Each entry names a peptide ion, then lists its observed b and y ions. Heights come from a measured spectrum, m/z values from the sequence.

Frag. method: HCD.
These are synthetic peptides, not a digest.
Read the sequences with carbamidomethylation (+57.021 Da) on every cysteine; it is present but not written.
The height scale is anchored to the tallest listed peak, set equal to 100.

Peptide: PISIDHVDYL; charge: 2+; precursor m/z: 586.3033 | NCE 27
132.1019: 17 "y1", 211.1441: 70 "b2", 295.1652: 35 "y2"
298.1761: 15 "b3", 332.1767: 15 "b6(2+)", 439.2243: 93 "b8(2+)"
520.7560: 30 "b9(2+)", 526.2871: 7 "b5", 646.3195: 9 "y5"
663.3461: 22 "b6", 761.3464: 9 "y6", 877.4414: 33 "b8"
961.4625: 100 "y8", 1040.5048: 13 "b9"

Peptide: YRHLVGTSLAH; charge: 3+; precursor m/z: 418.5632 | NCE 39
156.0768: 100 "y1", 227.1139: 32 "y2", 229.1190: 10 "b3(2+)"
285.6610: 4 "b4(2+)", 320.1717: 43 "b2", 335.1952: 2 "b5(2+)"
340.1979: 5 "y3", 363.7059: 1 "b6(2+)", 427.2299: 5 "y4"
457.2306: 68 "b3", 528.2776: 2 "y5", 570.3147: 20 "b4"
585.2991: 6 "y6", 669.3831: 3 "b5", 726.4045: 2 "b6"

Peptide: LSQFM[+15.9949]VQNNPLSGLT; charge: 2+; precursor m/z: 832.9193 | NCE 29
120.0655: 9 "y1", 201.1234: 5 "b2", 233.1496: 17 "y2"
290.1711: 4 "y3", 329.1819: 15 "b3", 377.2031: 12 "y4"
476.2504: 16 "b4", 490.2871: 2 "y5", 587.3399: 53 "y6"
623.2858: 35 "b5", 701.3828: 6 "y7", 722.3542: 40 "b6"
850.4128: 21 "b7", 943.4843: 5 "y9", 964.4557: 15 "b8"
1042.5527: 4 "y10", 1078.4987: 100 "b9", 1175.5514: 2 "b10"
1189.5881: 1 "y11", 1288.6354: 5 "b11", 1375.6675: 2 "b12"
1432.6890: 7 "b13"

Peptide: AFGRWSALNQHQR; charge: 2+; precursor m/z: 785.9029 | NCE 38
175.1190: 100 "y1", 219.1128: 33 "b2", 303.1775: 19 "y2"
432.2354: 55 "b4", 440.2365: 25 "y3", 568.2950: 20 "y4"
634.8178: 15 "b11(2+)", 682.3380: 34 "y5", 698.8471: 18 "b12(2+)"
795.4220: 26 "y6", 866.4591: 34 "y7", 889.4679: 12 "b8"
953.4911: 83 "y8", 1003.5108: 28 "b9", 1131.5695: 58 "b10"
1139.5704: 74 "y9", 1268.6283: 18 "b11"

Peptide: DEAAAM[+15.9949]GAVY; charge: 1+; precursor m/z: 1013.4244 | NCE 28
245.0768: 5 "b2", 281.1496: 2 "y2", 316.1139: 20 "b3"
387.1510: 24 "b4", 409.2082: 2 "y4", 458.1881: 41 "b5"
556.2436: 17 "y5", 605.2236: 32 "b6", 627.2807: 13 "y6"
662.2450: 46 "b7", 698.3178: 3 "y7", 733.2821: 100 "b8"
769.3549: 2 "y8", 832.3505: 34 "b9"

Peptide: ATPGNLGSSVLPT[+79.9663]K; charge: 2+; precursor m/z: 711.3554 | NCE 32
147.1128: 23 "y1", 173.0921: 24 "b2", 425.1796: 63 "y3"
538.2637: 15 "y4", 625.3130: 100 "y12(2+)", 637.3320: 7 "y5"
724.3641: 15 "y6", 811.3961: 16 "y7", 868.4176: 55 "y8"
981.5016: 14 "y9", 1094.5841: 9 "b12", 1095.5446: 13 "y10"
1249.6188: 30 "y12"

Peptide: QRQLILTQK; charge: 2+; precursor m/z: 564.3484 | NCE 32
147.1128: 55 "y1", 263.6584: 6 "b4(2+)", 275.1714: 26 "y2"
285.1670: 10 "b2", 320.2005: 12 "b5(2+)", 376.2191: 53 "y3"
376.7425: 9 "b6(2+)", 427.2664: 12 "b7(2+)", 489.3031: 32 "y4"
491.2956: 3 "b8(2+)", 500.3191: 2 "y8(2+)", 526.3096: 38 "b4"
602.3872: 8 "y5", 639.3937: 100 "b5", 715.4713: 3 "y6"
752.4777: 93 "b6", 843.5298: 5 "y7", 853.5254: 60 "b7"
981.5840: 47 "b8"

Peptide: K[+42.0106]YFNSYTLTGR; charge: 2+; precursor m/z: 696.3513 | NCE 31
175.1190: 3 "y1", 232.1404: 7 "y2", 333.1881: 10 "y3"
334.1761: 30 "b2", 446.2722: 8 "y4", 481.2445: 13 "b3"
547.3198: 15 "y5", 595.2875: 2 "b4", 682.3195: 2 "b5"
710.3832: 16 "y6", 797.4152: 26 "y7", 911.4581: 44 "y8"
1058.5265: 100 "y9", 1059.5145: 16 "b8", 1221.5898: 26 "y10"

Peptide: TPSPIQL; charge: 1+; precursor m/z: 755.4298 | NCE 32
199.1077: 55 "b2", 260.1605: 79 "y2", 286.1397: 37 "b3"
383.1925: 23 "b4", 470.2973: 100 "y4", 496.2766: 29 "b5"
557.3293: 21 "y5", 624.3351: 26 "b6", 654.3821: 20 "y6"

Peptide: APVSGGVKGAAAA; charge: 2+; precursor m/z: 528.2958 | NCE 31
161.0921: 19 "y2", 169.0972: 63 "b2", 268.1656: 28 "b3"
355.1976: 12 "b4", 412.7349: 9 "b10(2+)", 448.2534: 25 "b11(2+)"
483.7720: 20 "b12(2+)", 488.2827: 11 "y6", 492.7773: 63 "y12(2+)"
568.3090: 8 "b7", 644.3726: 9 "y8", 701.3940: 29 "y9"
753.4254: 4 "b9", 788.4261: 100 "y10", 824.4625: 15 "b10"
887.4945: 39 "y11", 895.4996: 25 "b11"

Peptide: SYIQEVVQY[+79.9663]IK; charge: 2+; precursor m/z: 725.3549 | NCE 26
147.1128: 13 "y1", 251.1026: 100 "b2", 260.1969: 10 "y2"
364.1867: 37 "b3", 415.2146: 2 "y6(2+)", 492.2453: 14 "b4"
503.2265: 31 "y3", 543.7652: 29 "y8(2+)", 600.3073: 69 "y9(2+)"
621.2878: 23 "b5", 631.2851: 44 "y4", 681.8389: 4 "y10(2+)"
720.3563: 22 "b6", 730.3535: 97 "y5", 819.4247: 9 "b7"
829.4219: 73 "y6", 947.4833: 2 "b8", 958.4645: 80 "y7"
1086.5231: 26 "y8", 1190.5129: 5 "b9", 1199.6072: 32 "y9"
1303.5970: 2 "b10"

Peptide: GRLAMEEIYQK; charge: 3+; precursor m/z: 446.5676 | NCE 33
147.1128: 35 "y1", 214.1299: 8 "b2", 219.6210: 2 "y3(2+)"
275.1714: 34 "y2", 327.2139: 12 "b3", 398.2510: 69 "b4"
438.2347: 100 "y3", 529.2915: 50 "b5", 551.3188: 26 "y4"
658.3341: 37 "b6", 680.3614: 19 "y5", 787.3767: 37 "b7"
809.4039: 8 "y6"